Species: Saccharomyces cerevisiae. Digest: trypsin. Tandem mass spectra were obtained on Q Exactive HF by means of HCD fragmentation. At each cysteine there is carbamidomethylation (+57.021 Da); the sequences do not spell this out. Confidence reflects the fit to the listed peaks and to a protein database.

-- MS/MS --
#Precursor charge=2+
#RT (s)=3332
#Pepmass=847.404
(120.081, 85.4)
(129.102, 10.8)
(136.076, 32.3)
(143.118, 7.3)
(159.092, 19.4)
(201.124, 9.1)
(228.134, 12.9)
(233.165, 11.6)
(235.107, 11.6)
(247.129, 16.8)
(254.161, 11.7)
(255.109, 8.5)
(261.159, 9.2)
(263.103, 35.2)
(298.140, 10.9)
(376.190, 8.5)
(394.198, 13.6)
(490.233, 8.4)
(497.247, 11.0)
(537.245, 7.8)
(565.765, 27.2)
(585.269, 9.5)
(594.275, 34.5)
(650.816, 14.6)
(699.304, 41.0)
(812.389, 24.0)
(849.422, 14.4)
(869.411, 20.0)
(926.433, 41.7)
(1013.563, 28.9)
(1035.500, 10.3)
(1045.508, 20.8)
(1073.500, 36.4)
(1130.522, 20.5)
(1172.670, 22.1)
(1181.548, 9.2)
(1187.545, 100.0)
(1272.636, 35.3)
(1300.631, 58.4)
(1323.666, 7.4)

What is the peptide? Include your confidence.
- RPGADSDIGGFGGLFDL	very likely, 90%

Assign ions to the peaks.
[(247.129, "y2"), (394.198, "y3"), (254.161, "b2"), (497.247, "b5"), (699.304, "b7"), (812.389, "b8"), (869.411, "b9"), (926.433, "b10"), (1073.500, "b11"), (1130.522, "b12"), (565.765, "b12²⁺"), (1187.545, "b13"), (594.275, "b13²⁺"), (1300.631, "b14"), (650.816, "b14²⁺"), (376.190, "y3-H2O"), (585.269, "b13-H2O²⁺"), (1045.508, "a11"), (1272.636, "a14"), (228.134, "internal IGG"), (233.165, "internal LF-CO"), (235.107, "internal FD-CO"), (261.159, "internal LF"), (263.103, "internal FD"), (120.081, "immonium F")]

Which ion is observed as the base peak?
The identity of the m/z 1187.545 peak is b13: the first 13 residues (RPGADSDIGGFGG), charge 1+.

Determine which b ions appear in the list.
b2, b5, b7, b8, b9, b10, b11, b12, b13 and b14.